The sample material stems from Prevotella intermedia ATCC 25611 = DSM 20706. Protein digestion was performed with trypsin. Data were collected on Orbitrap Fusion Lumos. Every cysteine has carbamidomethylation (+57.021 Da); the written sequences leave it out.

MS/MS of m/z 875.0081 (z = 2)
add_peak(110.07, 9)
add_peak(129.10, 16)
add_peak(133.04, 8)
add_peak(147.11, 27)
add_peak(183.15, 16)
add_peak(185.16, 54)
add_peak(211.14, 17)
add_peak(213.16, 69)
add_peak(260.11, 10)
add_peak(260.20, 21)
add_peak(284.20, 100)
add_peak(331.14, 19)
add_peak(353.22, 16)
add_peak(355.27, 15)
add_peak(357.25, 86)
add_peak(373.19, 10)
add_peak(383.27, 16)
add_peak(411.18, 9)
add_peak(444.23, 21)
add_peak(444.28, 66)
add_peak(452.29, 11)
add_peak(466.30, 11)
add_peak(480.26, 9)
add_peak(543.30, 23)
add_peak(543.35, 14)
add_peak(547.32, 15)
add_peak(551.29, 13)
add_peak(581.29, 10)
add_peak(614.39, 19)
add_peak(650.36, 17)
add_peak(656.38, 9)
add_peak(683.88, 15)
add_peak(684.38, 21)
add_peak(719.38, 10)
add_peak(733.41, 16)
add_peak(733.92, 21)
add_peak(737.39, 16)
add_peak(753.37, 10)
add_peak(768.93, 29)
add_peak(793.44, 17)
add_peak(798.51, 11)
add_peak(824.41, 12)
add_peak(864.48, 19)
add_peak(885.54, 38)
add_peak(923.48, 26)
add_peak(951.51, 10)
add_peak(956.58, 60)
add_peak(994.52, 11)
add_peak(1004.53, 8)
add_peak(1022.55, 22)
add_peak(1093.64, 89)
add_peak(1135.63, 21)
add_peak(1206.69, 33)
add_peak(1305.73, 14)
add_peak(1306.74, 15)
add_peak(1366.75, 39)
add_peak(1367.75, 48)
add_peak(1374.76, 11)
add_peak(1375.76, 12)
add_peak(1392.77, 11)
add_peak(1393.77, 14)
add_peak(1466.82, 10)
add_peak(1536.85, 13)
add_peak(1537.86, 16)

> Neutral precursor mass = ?
Mass (neutral) 1748.002 Da, computed as (m/z − 1.00728) × 2.

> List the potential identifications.
VIAVCIHASALAVSPLK (very high, 99%)

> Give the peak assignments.
110.07: Imm-H
129.10: y1-H2O
133.04: Imm-C(cam)
147.11: y1
183.15: PL-CO internal
185.16: a2
211.14: PL internal
213.16: b2
260.11: VC internal
260.20: y2
284.20: b3
331.14: AVC internal
355.27: a4
357.25: y3
373.19: VCI internal
383.27: b4
411.18: CIH internal
444.23: IAVC internal
444.28: y4
543.30: b5
543.35: y5
547.32: y11^2+
614.39: y6
656.38: b6
683.88: y13^2+
684.38: y13^2+ 13C
733.41: y14^2+
733.92: y14^2+ 13C
768.93: y15^2+
793.44: b7
798.51: y8
864.48: b8
885.54: y9
951.51: b9
956.58: y10
1004.53: b10-H2O
1022.55: b10
1093.64: y11
1135.63: b11
1305.73: b13
1306.74: b13 13C
1366.75: y13
1367.75: y13 13C
1374.76: b14-H2O
1375.76: b14-H2O 13C
1392.77: b14
1393.77: b14 13C
1536.85: y15
1537.86: y15 13C